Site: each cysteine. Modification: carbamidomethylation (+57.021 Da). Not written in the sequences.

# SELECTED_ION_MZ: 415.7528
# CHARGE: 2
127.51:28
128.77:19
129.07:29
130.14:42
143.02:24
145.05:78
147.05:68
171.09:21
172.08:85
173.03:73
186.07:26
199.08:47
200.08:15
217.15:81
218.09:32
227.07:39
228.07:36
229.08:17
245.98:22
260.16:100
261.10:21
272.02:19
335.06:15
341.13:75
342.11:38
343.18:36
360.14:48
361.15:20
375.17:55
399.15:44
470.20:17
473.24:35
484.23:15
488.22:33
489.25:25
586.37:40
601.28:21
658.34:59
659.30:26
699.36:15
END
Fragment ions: 129.07 [y_1-H2O], 145.05 [a_2], 147.05 [y_1], 260.16 [y_2], 375.17 [y_3], 470.20 [y_4-H2O], 488.22 [y_4], 601.28 [y_5], 658.34 [y_6], 659.30 [y_6 iso1]
Top candidate: ATGLLDLK, probability 0.99
Chemical formula: C37H67N9O12 | Theoretical neutral mass: 829.4909 Da | Precursor mass error: +0.2 ppm | Backbone bonds with an ion: 6 of 7 | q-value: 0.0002 | Protein's organism: Trichodesmium erythraeum | Measured neutral mass: 829.491 Da

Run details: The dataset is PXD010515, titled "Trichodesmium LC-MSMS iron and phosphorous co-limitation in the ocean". The sample comes from Trichodesmium erythraeum IMS101. Conditions of this sample: strain: IMS101. Digestion: trypsin. The measurements were made on Orbitrap Fusion. Fragment m/z values are accurate only to about 0.5.